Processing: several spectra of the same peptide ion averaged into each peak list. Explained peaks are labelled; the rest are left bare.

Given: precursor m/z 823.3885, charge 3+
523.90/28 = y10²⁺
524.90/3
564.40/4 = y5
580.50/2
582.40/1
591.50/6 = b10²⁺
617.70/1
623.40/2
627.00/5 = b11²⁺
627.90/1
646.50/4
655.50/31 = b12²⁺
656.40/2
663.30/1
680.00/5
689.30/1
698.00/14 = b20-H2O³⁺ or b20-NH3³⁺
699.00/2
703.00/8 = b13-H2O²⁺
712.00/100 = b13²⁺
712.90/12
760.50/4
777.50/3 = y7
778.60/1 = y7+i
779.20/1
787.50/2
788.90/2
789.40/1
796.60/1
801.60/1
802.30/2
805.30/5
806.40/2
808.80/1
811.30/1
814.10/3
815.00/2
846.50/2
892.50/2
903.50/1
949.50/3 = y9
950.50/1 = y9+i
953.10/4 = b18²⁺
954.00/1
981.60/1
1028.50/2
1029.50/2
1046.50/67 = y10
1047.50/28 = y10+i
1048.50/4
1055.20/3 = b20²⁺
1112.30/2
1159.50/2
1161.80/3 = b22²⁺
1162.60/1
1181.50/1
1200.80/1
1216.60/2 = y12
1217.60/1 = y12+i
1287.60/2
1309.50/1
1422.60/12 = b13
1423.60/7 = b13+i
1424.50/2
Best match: SVEM[Oxidation]HHESLDAGLPGDNVGFNVK 99%
Mods: oxidation on M4; Elemental formula: C105H162N30O37S; Calculated mass: 2467.1438 Da; Matched intensity: 78%; Backbone bonds with an ion: 9 of 22; Residues the ladder does not order: S1-D10, G15-D16, N17-V18, G19-F20, N21-V22

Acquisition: Organism of origin: Schizosaccharomyces pombe. The fragments were produced by CID. Low-resolution MS/MS; allow 0.5 m/z on fragment masses.